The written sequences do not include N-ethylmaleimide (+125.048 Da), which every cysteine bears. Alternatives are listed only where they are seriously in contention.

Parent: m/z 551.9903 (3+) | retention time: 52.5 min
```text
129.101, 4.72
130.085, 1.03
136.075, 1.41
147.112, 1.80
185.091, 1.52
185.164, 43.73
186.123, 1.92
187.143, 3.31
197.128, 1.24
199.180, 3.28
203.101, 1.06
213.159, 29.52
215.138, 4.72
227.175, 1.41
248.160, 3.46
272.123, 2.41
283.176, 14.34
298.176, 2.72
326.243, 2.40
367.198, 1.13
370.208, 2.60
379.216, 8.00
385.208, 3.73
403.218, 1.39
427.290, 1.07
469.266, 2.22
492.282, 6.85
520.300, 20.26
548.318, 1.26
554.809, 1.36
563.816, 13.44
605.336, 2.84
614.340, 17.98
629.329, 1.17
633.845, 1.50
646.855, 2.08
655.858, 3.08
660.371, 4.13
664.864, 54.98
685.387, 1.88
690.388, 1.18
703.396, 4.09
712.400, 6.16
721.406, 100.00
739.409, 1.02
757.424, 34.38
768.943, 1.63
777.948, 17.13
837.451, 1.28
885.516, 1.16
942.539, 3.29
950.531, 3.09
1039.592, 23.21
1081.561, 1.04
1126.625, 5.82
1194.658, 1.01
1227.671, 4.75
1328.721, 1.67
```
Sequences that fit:
  VLITTSPGKPPAPFTK 99%
Modifications: none | Molecular formula: C78H128N18O21 | Calculated monoisotopic mass: 1652.9501 Da | Share of listed intensity explained: 93% | Bond coverage: 13 of 15 | Neutral mass: 1652.949 Da | Residues the ladder does not order: P11-A12, P13-F14
Explained peaks:
147.112: y1
248.160: y2
492.282: y4
660.371: y6
757.424: y7
379.216: y7²⁺
885.516: y8
942.539: y9
1039.592: y10
520.300: y10²⁺
1126.625: y11
563.816: y11²⁺
1227.671: y12
614.340: y12²⁺
1328.721: y13
664.864: y13²⁺
721.406: y14²⁺
777.948: y15²⁺
213.159: b2
326.243: b3
427.290: b4
129.101: y1-H2O
130.085: y1-NH3
739.409: y7-H2O
370.208: y7-H2O²⁺
554.809: y11-H2O²⁺
605.336: y12-H2O²⁺
655.858: y13-H2O²⁺
712.400: y14-H2O²⁺
768.943: y15-H2O²⁺
185.164: a2
185.091: internal SP
186.123: internal GK
187.143: internal IT-CO
197.128: internal IT-H2O
199.180: internal LI-CO
203.101: internal TT
215.138: internal IT
227.175: internal LI
283.176: internal PGK
403.218: internal ITTS
548.318: internal PGKPPA

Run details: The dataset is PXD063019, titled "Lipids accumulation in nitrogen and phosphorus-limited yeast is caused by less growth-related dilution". Species in the dataset: Yarrowia lipolytica and Rhodotorula toruloides. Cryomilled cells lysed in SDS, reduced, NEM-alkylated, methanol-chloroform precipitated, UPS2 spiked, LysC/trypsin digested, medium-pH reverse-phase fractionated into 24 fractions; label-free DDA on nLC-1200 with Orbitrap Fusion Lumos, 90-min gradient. Experimental condition: strain: IFO0880; material: cells; method: label-free data-dependent acquisition, Orbitrap Fusion Lumos. The peptides result from digestion with trypsin. Fragmentation used: HCD.